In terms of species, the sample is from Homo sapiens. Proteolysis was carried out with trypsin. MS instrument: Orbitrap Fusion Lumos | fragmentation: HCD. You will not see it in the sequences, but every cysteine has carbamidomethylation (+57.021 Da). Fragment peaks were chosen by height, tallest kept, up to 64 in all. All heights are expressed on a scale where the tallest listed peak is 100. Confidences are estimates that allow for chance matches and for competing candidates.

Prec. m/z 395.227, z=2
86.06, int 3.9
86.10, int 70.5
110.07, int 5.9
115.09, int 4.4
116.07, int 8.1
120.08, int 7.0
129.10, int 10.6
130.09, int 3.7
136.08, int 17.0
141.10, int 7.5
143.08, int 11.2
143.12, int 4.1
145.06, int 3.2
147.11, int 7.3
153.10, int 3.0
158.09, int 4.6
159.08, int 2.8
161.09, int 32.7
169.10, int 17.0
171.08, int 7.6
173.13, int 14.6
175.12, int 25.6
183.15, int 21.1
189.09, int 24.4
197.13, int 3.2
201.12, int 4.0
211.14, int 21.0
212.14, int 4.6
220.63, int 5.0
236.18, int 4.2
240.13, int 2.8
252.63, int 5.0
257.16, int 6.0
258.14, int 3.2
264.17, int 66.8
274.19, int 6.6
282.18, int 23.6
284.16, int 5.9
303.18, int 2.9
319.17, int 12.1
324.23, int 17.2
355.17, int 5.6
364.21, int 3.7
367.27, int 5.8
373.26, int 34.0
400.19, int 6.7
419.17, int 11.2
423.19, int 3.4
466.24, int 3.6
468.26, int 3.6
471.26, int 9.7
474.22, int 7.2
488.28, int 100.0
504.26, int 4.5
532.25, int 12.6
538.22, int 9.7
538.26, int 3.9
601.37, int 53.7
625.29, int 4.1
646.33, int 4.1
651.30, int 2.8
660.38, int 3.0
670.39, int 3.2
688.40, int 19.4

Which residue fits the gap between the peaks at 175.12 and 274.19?
A residue mass of 99.07, that of valine (V), matches the observed gap of 99.07.

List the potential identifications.
TSIN(deam)VVR
How sure: very strong, 99%

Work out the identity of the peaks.
488.28 [y4], 86.10 [imm(L/I)], 601.37 [y5], 373.26 [y3], 161.09 [a2], 175.12 [y1], 189.09 [b2], 688.40 [y6], 173.13 [int SI-CO], 471.26 [y4-NH3], 171.08 [b2-H2O], 274.19 [y2], 257.16 [y2-NH3], 284.16 [b3-H2O], 158.09 [y1-NH3], 201.12 [int SI], 670.39 [y6-H2O]